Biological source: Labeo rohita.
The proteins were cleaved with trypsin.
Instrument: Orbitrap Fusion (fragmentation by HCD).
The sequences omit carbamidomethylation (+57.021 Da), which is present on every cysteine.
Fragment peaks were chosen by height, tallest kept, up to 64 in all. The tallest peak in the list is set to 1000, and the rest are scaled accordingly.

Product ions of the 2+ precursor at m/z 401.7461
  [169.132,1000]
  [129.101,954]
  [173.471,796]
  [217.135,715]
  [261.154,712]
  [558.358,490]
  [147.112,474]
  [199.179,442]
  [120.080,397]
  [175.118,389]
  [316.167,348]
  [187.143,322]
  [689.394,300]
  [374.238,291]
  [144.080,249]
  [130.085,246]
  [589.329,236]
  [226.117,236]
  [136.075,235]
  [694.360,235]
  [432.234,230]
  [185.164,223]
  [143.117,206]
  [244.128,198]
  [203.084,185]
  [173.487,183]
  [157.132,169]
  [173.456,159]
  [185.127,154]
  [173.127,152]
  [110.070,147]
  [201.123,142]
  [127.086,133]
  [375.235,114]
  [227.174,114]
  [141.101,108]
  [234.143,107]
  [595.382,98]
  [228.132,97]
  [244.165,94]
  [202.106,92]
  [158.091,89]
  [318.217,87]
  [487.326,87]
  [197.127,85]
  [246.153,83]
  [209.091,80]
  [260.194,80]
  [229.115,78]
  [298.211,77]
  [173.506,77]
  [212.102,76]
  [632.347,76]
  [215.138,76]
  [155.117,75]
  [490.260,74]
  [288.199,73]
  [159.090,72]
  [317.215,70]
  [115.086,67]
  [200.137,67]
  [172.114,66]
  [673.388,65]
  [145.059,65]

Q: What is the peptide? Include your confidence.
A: IMALINK
Estimated confidence: 0.99

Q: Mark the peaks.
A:
147.112,y(1)
261.154,y(2)
374.238,y(3)
487.326,y(4)
244.165,y(4)++
558.358,y(5)
689.394,y(6)
316.167,b(3)
129.101,y(1)-H2O
130.085,y(1)-NH3
244.128,y(2)-NH3
217.135,a(2)
298.211,ALI internal

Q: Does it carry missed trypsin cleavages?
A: Zero.

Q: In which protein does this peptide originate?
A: Hsc70-interacting (ROHU_015986, A0A498NMR0), residues 331 to 337 (shared; other genes: 1).

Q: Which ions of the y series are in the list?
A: y1, y2, y3, y4, y5 and y6.

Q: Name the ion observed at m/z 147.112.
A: That's y(1) at m/z 147.112, in other words the last residue (K), charge 1+.